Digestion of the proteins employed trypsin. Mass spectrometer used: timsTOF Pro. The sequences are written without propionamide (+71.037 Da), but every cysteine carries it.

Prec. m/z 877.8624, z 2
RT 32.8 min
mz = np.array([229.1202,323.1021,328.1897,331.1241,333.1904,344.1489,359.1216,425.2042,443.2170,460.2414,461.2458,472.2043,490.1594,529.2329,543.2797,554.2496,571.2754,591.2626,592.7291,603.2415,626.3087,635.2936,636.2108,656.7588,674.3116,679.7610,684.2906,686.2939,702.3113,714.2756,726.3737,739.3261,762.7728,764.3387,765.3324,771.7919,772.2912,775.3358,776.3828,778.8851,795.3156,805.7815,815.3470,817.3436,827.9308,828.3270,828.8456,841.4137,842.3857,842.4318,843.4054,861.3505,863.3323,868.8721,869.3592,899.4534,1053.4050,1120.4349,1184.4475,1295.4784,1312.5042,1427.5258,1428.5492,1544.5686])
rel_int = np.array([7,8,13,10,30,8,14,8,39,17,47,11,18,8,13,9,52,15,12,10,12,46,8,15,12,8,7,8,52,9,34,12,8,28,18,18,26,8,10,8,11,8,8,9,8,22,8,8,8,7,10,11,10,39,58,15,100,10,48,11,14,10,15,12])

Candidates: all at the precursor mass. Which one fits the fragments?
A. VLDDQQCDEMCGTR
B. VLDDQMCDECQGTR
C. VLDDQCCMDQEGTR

The answer is B. Number of matched b and y ions: 12 for A, 18 for B and 12 for C.

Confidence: firm, 99%
Marked peaks:
333.1904: y3
461.2458: y4
635.2936: y5
764.3387: y6
1053.4050: y8
1184.4475: y9
592.7291: y9^2
1312.5042: y10
656.7588: y10^2
1427.5258: y11
714.2756: y11^2
771.7919: y12^2
828.3270: y13^2
328.1897: b3
443.2170: b4
571.2754: b5
702.3113: b6
1120.4349: b9
861.3505: y7-H2O
1295.4784: y10-NH3
762.7728: y12-H2O^2
425.2042: b4-H2O
554.2496: b5-NH3
684.2906: b6-H2O
543.2797: a5
868.8721: precursor-H2O^2
869.3592: precursor-NH3^2
229.1202: int(LD)
359.1216: int(DDQ)
472.2043: int(LDDQ)
490.1594: int(DDQM)
772.2912: y12^2 isotope